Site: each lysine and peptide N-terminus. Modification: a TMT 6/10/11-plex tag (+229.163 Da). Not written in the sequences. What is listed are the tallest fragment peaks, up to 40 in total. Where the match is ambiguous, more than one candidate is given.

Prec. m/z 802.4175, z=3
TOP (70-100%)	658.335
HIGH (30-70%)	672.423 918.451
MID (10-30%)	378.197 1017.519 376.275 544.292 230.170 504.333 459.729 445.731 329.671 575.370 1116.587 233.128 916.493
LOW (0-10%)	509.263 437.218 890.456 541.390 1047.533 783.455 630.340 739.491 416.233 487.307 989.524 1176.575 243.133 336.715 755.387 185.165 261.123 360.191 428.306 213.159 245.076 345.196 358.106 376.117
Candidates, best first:
#1 DAQNPYVVIEMDEPAQK (prob. 99%)
Mods: only the fixed ones; Chemical formula: C100[13C]8H171N23[15N]2O34S; Matched intensity: 80%; Backbone bonds with an ion: 15 of 16; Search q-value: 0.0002; Measured neutral mass: 2404.231 Da
Fragment matches: b4 at 658.335 | y4 at 672.423 | b6 at 918.451 | b7 at 1017.519 | y1 at 376.275 | b3 at 544.292 | whole tag at 230.170 | y2 at 504.333 | y3 at 575.370 | b8 at 1116.587 | internal-PY-CO at 233.128 | y6 at 916.493 | a6 at 890.456 | y7 at 1047.533 | y5-H2O at 783.455 | a4 at 630.340 | b2 at 416.233 | y2-NH3 at 487.307 | a7 at 989.524 | y8 at 1176.575 | internal-IE at 243.133 | y4++ at 336.715 | b5 at 755.387 | internal-VI-CO at 185.165 | internal-PY at 261.123 | internal-PYV at 360.191 | internal-VI at 213.159 | internal-DE at 245.076 | b1 at 345.196 | internal-EMD-H2O at 358.106 | internal-EMD at 376.117

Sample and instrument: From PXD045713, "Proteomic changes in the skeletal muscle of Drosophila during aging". The specimen is from Drosophila melanogaster. Experimental condition: run type: fraction series; strain: w1118; material: thorax (skeletal muscle), male; mixed conditions: age 1 week and 8 weeks; fraction: 5. Enzyme: trypsin. How were the spectra acquired? On Orbitrap Fusion, using HCD.